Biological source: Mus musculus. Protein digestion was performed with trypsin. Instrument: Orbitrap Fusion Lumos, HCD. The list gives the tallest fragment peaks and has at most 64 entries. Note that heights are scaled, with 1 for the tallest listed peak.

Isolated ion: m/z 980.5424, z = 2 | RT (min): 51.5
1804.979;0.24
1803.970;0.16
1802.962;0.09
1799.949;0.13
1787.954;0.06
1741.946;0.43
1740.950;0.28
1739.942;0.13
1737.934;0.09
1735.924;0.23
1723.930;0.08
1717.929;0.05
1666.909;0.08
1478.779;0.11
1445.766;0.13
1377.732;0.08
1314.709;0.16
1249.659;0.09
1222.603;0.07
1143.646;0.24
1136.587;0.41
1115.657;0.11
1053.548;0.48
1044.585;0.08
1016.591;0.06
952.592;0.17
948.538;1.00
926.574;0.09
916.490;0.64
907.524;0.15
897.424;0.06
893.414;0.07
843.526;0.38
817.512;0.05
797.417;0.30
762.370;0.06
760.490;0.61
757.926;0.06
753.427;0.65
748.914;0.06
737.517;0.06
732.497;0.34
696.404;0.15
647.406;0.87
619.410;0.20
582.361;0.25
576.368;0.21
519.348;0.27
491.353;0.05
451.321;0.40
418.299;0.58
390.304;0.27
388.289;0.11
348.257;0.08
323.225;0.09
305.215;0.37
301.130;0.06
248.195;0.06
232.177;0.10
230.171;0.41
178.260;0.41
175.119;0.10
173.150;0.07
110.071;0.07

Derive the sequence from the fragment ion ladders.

Precursor: m/z 980.5424; charge: 2+; neutral mass: 1959.070 Da.

Stepping through the y ions from the C-terminus, beginning from water plus a proton (19.018):
y1 451.321: +432.303 = K(+304.21)
y2 582.361: +131.040 = M
y3 696.404: +114.043 = N
y4 753.427: +57.023 = G
y5 916.490: +163.063 = Y
y6 1053.548: +137.058 = H
Remainder from the last y ion to MH+: 906.53 = an open gap

b ladder, starting at 1.007 for a proton, read from the N-terminus:
b1 418.299: +417.292 = L/I with the terminal +304.21
b2 519.348: +101.049 = T
b3 576.368: +57.020 = G
b4 647.406: +71.038 = A
b5 760.490: +113.084 = L/I
b6 907.524: +147.034 = M(+15.99)
b7 1044.585: +137.061 = H

The peptide that matches is [TMTpro]-LTGAIM[Oxidation]HYGNMK[TMTpro], with a calculated mass of 1959.057 Da. Telling L from I takes more than these masses.

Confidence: 90%
Assignments: imm H (110.071), int(HY) (301.130), tag ion (305.215), a1 (390.304), b1 (418.299), y1 (451.321), a2 (491.353), b2 (519.348), b3 (576.368), y2 (582.361), a4 (619.410), b4 (647.406), y3 (696.404), a5 (732.497), y4 (753.427), b5 (760.490), b6-CH4SO (843.526), b6 (907.524), y5 (916.490), prec-CH4SO++ (948.538), a7 (1016.591), b7 (1044.585), y6 (1053.548), y7-CH4SO (1136.587), b8-CH4SO (1143.646), b10-CH4SO (1314.709), y10-CH4SO (1377.732), y11-CH4SO (1478.779)